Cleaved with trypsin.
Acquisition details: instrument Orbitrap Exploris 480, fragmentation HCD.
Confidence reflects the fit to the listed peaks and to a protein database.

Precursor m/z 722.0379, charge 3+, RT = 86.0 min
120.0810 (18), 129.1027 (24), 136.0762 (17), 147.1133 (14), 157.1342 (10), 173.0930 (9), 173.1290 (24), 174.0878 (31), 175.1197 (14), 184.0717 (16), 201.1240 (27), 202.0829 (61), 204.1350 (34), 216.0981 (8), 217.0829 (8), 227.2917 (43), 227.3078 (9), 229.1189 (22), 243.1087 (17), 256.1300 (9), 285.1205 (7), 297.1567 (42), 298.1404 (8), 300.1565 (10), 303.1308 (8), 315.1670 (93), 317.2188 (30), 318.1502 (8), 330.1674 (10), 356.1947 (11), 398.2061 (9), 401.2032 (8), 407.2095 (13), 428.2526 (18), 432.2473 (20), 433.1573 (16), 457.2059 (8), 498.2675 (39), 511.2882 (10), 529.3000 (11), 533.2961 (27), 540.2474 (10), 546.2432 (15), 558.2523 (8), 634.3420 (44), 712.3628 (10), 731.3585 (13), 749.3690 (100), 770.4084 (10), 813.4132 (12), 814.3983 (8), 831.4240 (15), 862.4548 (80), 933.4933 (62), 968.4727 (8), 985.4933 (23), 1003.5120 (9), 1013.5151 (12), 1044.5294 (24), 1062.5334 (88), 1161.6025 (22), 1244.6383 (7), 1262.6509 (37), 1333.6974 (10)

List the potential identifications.
#1 NSILTSNTATVEAIDTTDLGK 99%

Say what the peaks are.
  129.1027 y1-H2O
  147.1133 y1
  173.0930 TA internal
  173.1290 SI-CO internal
  174.0878 a2
  184.0717 b2-H2O
  201.1240 SI internal
  202.0829 b2
  204.1350 y2
  216.0981 NT internal
  217.0829 DT internal
  229.1189 VE internal
  285.1205 TSN-H2O internal
  297.1567 b3-H2O
  298.1404 b3-NH3
  300.1565 VEA internal
  303.1308 TSN internal
  315.1670 b3
  317.2188 y3
  330.1674 TVE internal
  401.2032 ATVE internal
  428.2526 b4
  432.2473 y4
  433.1573 DTTD internal
  511.2882 b5-H2O
  529.3000 b5
  533.2961 y5
  634.3420 y6
  712.3628 b7-H2O
  731.3585 y7-H2O
  749.3690 y7
  813.4132 b8-H2O
  814.3983 b8-NH3
  831.4240 b8
  862.4548 y8
  933.4933 y9
  985.4933 b10-H2O
  1003.5120 b10
  1044.5294 y10-H2O
  1062.5334 y10
  1161.6025 y11
  1244.6383 y12-H2O
  1262.6509 y12
  1333.6974 y13

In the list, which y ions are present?
y1, y2, y3, y4, y5, y6, y7, y8, y9, y10, y11, y12 and y13.

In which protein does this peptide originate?
Protein SWOLLEN 1 (SWO1, F4JP43), residues 204 to 224 (shared; other genes: 5).

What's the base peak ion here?
For m/z 749.3690, the assignment is y7: the last 7 residues (DTTDLGK), charge 1+.